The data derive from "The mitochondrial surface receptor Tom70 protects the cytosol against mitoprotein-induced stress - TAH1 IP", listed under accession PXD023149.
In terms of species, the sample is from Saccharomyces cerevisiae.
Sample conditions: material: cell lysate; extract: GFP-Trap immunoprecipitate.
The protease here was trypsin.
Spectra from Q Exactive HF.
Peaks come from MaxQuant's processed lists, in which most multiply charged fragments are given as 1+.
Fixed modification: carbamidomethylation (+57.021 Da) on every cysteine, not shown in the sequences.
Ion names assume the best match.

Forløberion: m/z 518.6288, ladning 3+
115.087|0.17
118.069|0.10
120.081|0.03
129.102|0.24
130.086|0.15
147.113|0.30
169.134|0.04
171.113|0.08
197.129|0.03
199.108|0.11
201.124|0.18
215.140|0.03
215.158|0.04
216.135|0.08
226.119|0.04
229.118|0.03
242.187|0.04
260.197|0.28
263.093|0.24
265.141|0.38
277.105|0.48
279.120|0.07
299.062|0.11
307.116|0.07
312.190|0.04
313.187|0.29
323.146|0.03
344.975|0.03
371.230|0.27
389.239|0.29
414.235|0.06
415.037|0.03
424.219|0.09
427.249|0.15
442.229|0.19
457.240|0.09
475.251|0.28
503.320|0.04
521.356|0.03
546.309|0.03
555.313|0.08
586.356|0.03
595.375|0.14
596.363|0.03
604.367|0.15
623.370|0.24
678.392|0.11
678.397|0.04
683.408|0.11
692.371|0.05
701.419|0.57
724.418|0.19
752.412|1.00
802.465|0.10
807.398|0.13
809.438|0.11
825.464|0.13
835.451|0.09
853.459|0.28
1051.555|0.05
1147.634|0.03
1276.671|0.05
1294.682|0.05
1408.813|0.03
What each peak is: 147.113 y1 +K | 260.197 y2 +L | 503.320 y4 +KD | 604.367 y5 +T | 1051.555 b8 | 1294.682 b10 +KD | 129.102 y1-H2O | 130.086 y1-NH3 | 242.187 y2-H2O | 586.356 y5-H2O | 1276.671 b10-H2O | 120.081 F immonium
First choice: [+43.0058]-QYVKQFLTKDLK
Confidence in the match: 30%
Neutral mass: 1552.865 Da